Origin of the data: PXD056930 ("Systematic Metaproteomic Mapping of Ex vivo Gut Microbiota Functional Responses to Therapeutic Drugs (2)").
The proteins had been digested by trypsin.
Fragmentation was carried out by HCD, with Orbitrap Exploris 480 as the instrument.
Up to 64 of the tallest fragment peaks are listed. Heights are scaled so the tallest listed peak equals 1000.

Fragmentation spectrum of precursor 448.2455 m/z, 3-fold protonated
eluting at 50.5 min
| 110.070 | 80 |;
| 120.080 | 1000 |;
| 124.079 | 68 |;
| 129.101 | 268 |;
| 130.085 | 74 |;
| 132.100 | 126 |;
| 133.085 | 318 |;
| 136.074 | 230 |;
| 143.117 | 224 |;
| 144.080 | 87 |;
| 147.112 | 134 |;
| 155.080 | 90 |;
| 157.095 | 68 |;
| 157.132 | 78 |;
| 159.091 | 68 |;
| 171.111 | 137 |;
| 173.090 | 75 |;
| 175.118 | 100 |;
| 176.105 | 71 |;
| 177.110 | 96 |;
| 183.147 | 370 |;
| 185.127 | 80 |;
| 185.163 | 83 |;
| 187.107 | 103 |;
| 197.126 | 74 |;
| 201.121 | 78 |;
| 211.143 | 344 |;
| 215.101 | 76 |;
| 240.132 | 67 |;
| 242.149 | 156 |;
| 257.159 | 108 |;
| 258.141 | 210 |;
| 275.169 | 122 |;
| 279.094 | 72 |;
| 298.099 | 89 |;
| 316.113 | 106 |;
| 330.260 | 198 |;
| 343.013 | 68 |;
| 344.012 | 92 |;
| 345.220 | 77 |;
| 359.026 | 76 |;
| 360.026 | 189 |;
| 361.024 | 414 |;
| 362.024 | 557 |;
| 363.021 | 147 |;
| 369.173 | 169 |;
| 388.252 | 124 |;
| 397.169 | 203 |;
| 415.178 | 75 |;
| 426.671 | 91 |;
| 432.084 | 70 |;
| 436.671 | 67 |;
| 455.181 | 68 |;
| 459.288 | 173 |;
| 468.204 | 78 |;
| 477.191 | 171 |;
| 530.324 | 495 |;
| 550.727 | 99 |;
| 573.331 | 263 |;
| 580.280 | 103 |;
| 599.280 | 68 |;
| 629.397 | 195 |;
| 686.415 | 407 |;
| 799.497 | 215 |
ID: EADVADIVAALQK 0.99
Modifications: none | Elemental formula: C58H99N15O21 | Monoisotopic mass: 1341.7140 Da | Matched intensity: 26% | Neutral mass: 1341.715 Da
Assigned peaks: 147.112: y1, 275.169: y2, 388.252: y3, 459.288: y4, 530.324: y5, 629.397: y6, 316.113: b3, 415.178: b4, 129.101: y1-H2O, 130.085: y1-NH3, 257.159: y2-H2O, 258.141: y2-NH3, 298.099: b3-H2O, 397.169: b4-H2O, 468.204: b5-H2O, 173.090: a2, 242.149: internal-VAA